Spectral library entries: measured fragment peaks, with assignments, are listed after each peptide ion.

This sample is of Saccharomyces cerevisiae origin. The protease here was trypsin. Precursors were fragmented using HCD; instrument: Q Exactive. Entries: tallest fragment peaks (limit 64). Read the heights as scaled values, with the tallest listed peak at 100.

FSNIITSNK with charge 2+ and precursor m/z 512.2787
(120.080, 100) <imm(F)>
(129.102, 27) <y1-H2O+>
(130.064, 2)
(130.085, 3) <y1-NH3+>
(136.075, 13)
(147.112, 13) <y1+>
(162.090, 8)
(175.118, 6)
(176.106, 3)
(183.112, 2)
(197.127, 3) <int(IT-H2O)>
(200.138, 10) <int(NI-CO)>
(202.081, 8) <int(SN)>
(207.112, 26) <a2+>
(215.138, 2) <int(IT)>
(221.128, 4)
(223.106, 2)
(226.117, 4)
(228.133, 7) <int(NI)>
(231.098, 2)
(233.129, 3)
(235.106, 9) <b2+>
(242.127, 2)
(244.128, 7) <y2-NH3+>
(258.144, 6)
(259.107, 3)
(261.154, 8) <y2+>
(272.053, 2)
(292.263, 2)
(306.125, 3)
(313.147, 3)
(315.853, 2)
(331.138, 4) <b3-H2O+>
(332.160, 2)
(346.206, 2)
(348.186, 16) <y3+>
(349.148, 10) <b3+>
(373.134, 2)
(383.227, 2)
(384.720, 4)
(386.201, 2)
(387.682, 2)
(412.875, 2)
(417.211, 2)
(434.237, 6)
(439.696, 2)
(449.234, 25) <y4+>
(479.748, 3)
(519.239, 8)
(544.307, 3) <y5-H2O+>
(562.317, 25) <y5+>
(563.258, 2)
(576.293, 3)
(618.319, 3)
(648.279, 10)
(663.062, 2)
(675.399, 7) <y6+>
(680.363, 2)
(749.325, 13)
(759.312, 3)
(768.434, 3)
(789.446, 12) <y7+>
(859.452, 3) <y8-NH3+>
(876.477, 13) <y8+>
Chance of being right: 0.99

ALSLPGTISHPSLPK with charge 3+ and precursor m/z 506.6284
(120.080, 49)
(129.102, 39) <y1-H2O+>
(130.085, 12) <y1-NH3+>
(136.075, 11)
(147.112, 23) <y1+>
(155.081, 12)
(157.133, 86) <a2+>
(166.085, 13)
(173.127, 45)
(175.118, 4)
(184.168, 100)
(185.127, 40) <b2+>
(187.143, 7)
(201.122, 15)
(213.041, 10)
(225.097, 10)
(226.154, 15) <y2-H2O+>
(229.117, 8)
(233.163, 21)
(234.143, 11)
(238.117, 13) <int(PGT-H2O)>
(239.173, 8)
(243.132, 9)
(244.164, 68) <y2+>
(246.143, 8)
(253.116, 11)
(254.148, 39) <b3-H2O+>
(256.128, 17) <int(PGT)>
(258.143, 8)
(261.158, 26)
(271.113, 10)
(272.159, 19) <b3+>
(326.206, 12)
(331.195, 49)
(339.236, 13) <y3-H2O+>
(341.216, 6)
(357.247, 4) <y3+>
(367.232, 4) <b4-H2O+>
(446.222, 7)
(481.274, 7) <y9-H2O++>
(504.253, 10)
(518.790, 8) <y10++>
(541.331, 40) <y5+>
(553.341, 4)
(558.312, 14) <y11-H2O++>
(567.316, 46) <y11++>
(593.299, 12) <int(PGTISH)>
(645.278, 7)
(671.415, 10)
(688.347, 9)
(742.452, 9)
(765.421, 22) <y7+>
(785.366, 7)
(802.389, 26)
(808.362, 4)
(862.473, 7)
(872.458, 13)
(878.507, 7) <y8+>
(890.467, 16)
(945.422, 8)
(979.552, 4) <y9+>
(1036.574, 14) <y10+>
(1133.626, 8) <y11+>
(1134.623, 10) <y11+ isotope>
Chance of being right: 0.99

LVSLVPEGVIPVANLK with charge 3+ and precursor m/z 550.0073
(120.080, 11)
(123.080, 6)
(129.102, 12) <y1-H2O+>
(130.086, 3) <y1-NH3+>
(136.075, 9)
(147.112, 4) <y1+>
(169.085, 3)
(169.133, 12) <int(VP-CO)>
(173.127, 6) <int(SL-CO)>
(185.164, 27) <a2+>
(186.086, 3) <int(AN)>
(189.004, 2)
(192.999, 4)
(197.127, 15) <int(VP)>
(199.107, 9) <int(PE-CO)>
(200.138, 3) <int(NL-CO)>
(201.122, 9) <int(SL)>
(213.041, 2)
(213.159, 14) <b2+>
(215.020, 11)
(217.016, 3)
(227.101, 12) <int(PE)>
(228.133, 2) <int(NL)>
(233.030, 4)
(257.030, 3)
(260.195, 7) <y2+>
(268.164, 7) <int(PVA)>
(282.180, 13) <b3-H2O+>
(284.122, 17) <int(PEG)>
(285.153, 2) <int(VAN)>
(300.190, 14) <b3+>
(301.149, 3)
(321.200, 22) <y6++>
(355.195, 14)
(374.238, 8) <y3+>
(381.247, 3) <int(IPVA)>
(382.206, 19) <int(PVAN)>
(383.190, 26) <int(VPEG)>
(395.263, 9) <b4-H2O+>
(413.273, 9) <b4+>
(445.274, 19) <y4+>
(467.295, 7)
(468.278, 7)
(484.347, 3) <a5+>
(494.330, 2) <b5-H2O+>
(495.291, 11) <int(PVANL)>
(496.273, 16) <int(PEGVI)>
(512.342, 13) <b5+>
(513.299, 4)
(544.342, 12) <y5+>
(565.294, 8)
(567.909, 7)
(568.833, 4) <y11++>
(595.340, 3)
(623.384, 3)
(641.394, 100) <y6+>
(654.380, 2)
(678.380, 3)
(682.373, 3)
(754.477, 14) <y7+>
(777.445, 3) <b8-H2O+>
(795.457, 9) <b8+>
(894.522, 4) <b9+>
(910.565, 2) <y9+>
Chance of being right: 0.99

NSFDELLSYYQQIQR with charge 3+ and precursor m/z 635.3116
(120.080, 21) <imm(F)>
(123.079, 3)
(129.101, 8)
(133.085, 4)
(136.070, 3)
(136.075, 100) <imm(Y)>
(143.117, 3)
(157.060, 4)
(159.091, 4)
(174.086, 11) <a2+>
(175.118, 24) <y1+>
(177.111, 3)
(181.096, 2)
(199.179, 3)
(201.122, 3) <int(LS)>
(202.081, 9) <b2+>
(215.020, 4)
(215.137, 3)
(223.106, 12) <int(SY-CO)>
(225.122, 3)
(235.106, 3) <int(SF)>
(240.096, 3)
(242.148, 12) <int(QI)>
(245.075, 11) <int(DE)>
(251.101, 3) <int(SY)>
(269.123, 3)
(286.149, 9) <y2-NH3+>
(292.127, 11) <int(YQ)>
(299.137, 7) <int(YY-CO)>
(303.176, 20) <y2+>
(317.050, 3)
(327.132, 3) <int(YY)>
(327.685, 4)
(349.147, 3) <b3+>
(358.158, 12) <int(DEL)>
(392.143, 3) <int(FDE)>
(416.260, 23) <y3+>
(418.223, 3) <y6++>
(420.185, 3) <int(YQQ)>
(461.164, 4)
(464.174, 3) <b4+>
(505.226, 3) <int(FDEL)>
(526.306, 3) <y4-H2O+>
(527.289, 8) <y4-NH3+>
(539.412, 11)
(544.317, 44) <y4+>
(556.439, 3)
(574.247, 4)
(576.190, 4) <b5-NH3+>
(593.213, 4) <b5+>
(654.365, 4)
(655.346, 13) <y5-NH3+>
(672.376, 48) <y5+>
(689.282, 4)
(706.299, 9) <b6+>
(731.158, 3)
(835.437, 45) <y6+>
(871.392, 3)
(888.408, 3) <b8-H2O+>
(998.501, 14) <y7+>
(1085.531, 30) <y8+>
(1087.528, 3)
(1435.384, 3)
(1835.575, 3)
Chance of being right: 0.99

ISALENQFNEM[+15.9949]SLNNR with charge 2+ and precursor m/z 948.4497
(129.000, 7)
(131.737, 8)
(134.857, 8)
(136.075, 12)
(137.887, 9)
(141.949, 7)
(144.881, 7)
(155.838, 8)
(157.133, 9)
(173.128, 9) <a2+>
(175.118, 20) <y1+>
(183.112, 30) <b2-H2O+>
(201.122, 11) <b2+>
(201.543, 10)
(214.446, 10)
(243.108, 18) <int(NQ)>
(243.133, 18) <int(LE)>
(254.148, 100) <b3-H2O+>
(259.623, 11)
(261.484, 14)
(266.721, 11)
(272.159, 82) <b3+>
(276.300, 11)
(289.162, 18) <y2+>
(385.245, 12) <b4+>
(390.774, 12)
(401.201, 13) <int(SALE)>
(403.204, 89) <y3+>
(516.285, 20) <y4+>
(543.028, 13)
(567.790, 14)
(603.318, 27) <y5+>
(608.263, 14)
(609.844, 13)
(611.300, 16) <b6-NH3+>
(659.519, 18)
(750.348, 25) <y6+>
(778.786, 17)
(854.404, 14)
(879.392, 20) <y7+>
(929.440, 27) <y8-CH4SO+>
(993.435, 25) <y8+>
(1077.515, 23)
(1141.511, 46)
(1269.571, 25)
(1318.604, 24) <y11-CH4SO+>
(1354.853, 17)
(1382.603, 25) <y11+>
(1383.602, 28) <y11+ isotope>
(1392.202, 16)
(1511.641, 21) <y12+>
Chance of being right: 0.99